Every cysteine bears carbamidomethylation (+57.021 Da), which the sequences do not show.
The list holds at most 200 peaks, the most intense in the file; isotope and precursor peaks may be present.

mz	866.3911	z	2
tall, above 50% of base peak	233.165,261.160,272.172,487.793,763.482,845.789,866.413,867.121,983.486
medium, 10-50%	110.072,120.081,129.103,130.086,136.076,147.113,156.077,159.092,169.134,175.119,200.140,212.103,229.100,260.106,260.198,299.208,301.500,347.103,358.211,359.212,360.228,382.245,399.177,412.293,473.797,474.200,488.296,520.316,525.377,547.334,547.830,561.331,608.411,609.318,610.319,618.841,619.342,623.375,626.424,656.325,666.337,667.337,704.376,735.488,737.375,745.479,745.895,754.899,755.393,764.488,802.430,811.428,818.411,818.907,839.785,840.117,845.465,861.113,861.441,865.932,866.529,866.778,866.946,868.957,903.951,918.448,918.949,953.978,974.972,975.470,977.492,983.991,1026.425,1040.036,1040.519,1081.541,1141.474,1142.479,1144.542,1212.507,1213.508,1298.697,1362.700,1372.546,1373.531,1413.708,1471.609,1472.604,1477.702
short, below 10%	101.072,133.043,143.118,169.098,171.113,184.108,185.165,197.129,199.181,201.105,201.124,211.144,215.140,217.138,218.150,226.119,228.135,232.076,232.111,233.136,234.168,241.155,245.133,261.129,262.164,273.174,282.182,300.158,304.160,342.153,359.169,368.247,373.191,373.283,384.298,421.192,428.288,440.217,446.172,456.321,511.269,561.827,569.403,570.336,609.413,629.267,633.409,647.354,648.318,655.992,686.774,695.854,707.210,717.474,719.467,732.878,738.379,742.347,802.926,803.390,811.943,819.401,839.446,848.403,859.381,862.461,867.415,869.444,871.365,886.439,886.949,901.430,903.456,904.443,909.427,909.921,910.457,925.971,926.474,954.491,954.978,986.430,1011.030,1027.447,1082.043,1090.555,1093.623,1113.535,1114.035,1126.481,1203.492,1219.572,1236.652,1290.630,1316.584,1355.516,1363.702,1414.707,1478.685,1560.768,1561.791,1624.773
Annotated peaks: 156.077 is y1+ | 342.153 is y2+ | 399.177 is y3+ | 609.318 is y5+ | 666.337 is y6+ | 737.375 is y7+ | 1141.474 is y10+ | 1212.507 is y11+ | 1372.546 is y12+ | 686.774 is y12++ | 1471.609 is y13+ | 261.160 is b2+ | 360.228 is b3+ | 848.403 is y8-H2O+ | 233.165 is a2+ | 226.119 is int. AGP | 347.103 is int. CAD | 373.191 is int. LVC | 446.172 is int. VCAD | 110.072 is Imm-H | 120.081 is Imm-F | 133.043 is Imm-C(cam) | 159.092 is Imm-W | 234.168 is a2+ 13C | 262.164 is b2+ 13C | 610.319 is y5+ 13C | 667.337 is y6+ 13C | 738.379 is y7+ 13C | 1142.479 is y10+ 13C | 1213.508 is y11+ 13C | 1472.604 is y13+ 13C
Sequence: FLVCADCEAGPIGWH
Certainty: high, 90%
Modified residues: only the fixed ones; Precursor error: +7.6 ppm; Bond coverage: 10 of 14; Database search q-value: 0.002; Protein match: Guanine nucleotide exchange factor MSS4 (RABIF, A0A8V0ZZX9); Location: 112-126; Protein's organism: Gallus gallus

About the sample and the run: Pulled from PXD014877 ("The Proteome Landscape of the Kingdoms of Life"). Sample details: organism: Gallus gallus; fraction: high-pH fraction 7. Peptides were generated by digestion with trypsin. The mass spectrometer used was Q Exactive, with HCD as the fragmentation method.